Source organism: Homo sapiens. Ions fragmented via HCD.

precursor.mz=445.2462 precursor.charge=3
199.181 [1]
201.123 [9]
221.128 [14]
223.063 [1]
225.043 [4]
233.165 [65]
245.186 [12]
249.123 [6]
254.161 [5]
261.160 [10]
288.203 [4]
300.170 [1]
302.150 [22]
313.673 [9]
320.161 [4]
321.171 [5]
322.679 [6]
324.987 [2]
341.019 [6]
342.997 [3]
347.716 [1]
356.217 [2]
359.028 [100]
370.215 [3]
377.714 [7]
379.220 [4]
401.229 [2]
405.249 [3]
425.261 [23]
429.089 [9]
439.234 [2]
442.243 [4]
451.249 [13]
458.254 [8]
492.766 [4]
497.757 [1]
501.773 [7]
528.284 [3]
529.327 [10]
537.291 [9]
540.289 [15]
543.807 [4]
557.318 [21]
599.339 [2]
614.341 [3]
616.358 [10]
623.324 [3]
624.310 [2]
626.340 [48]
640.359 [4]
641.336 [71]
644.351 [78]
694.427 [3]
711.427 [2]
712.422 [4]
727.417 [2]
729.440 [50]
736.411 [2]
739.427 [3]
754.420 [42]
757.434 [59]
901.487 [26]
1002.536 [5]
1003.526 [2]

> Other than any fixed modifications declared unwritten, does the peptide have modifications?
None.

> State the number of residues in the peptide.
11 residues.

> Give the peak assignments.
y2 = 288.203; y3 = 425.261; y4 = 540.289; y5 = 641.336; y5²⁺ = 321.171; y6 = 754.420; y6²⁺ = 377.714; y7 = 901.487; y7²⁺ = 451.249; y8 = 1002.536; y8²⁺ = 501.773; y9²⁺ = 537.291; b2 = 261.160; y5-H2O = 623.324; y5-NH3 = 624.310; y6-H2O = 736.411; y7-H2O²⁺ = 442.243; y8-H2O²⁺ = 492.766; y9-H2O²⁺ = 528.284; a2 = 233.165; ATF-H2O internal = 302.150; ATF internal = 320.161

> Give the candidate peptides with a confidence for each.
FIATFITDHIR
Certainty: high

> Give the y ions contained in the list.
y2, y3, y4, y5, y6, y7, y8 and y9.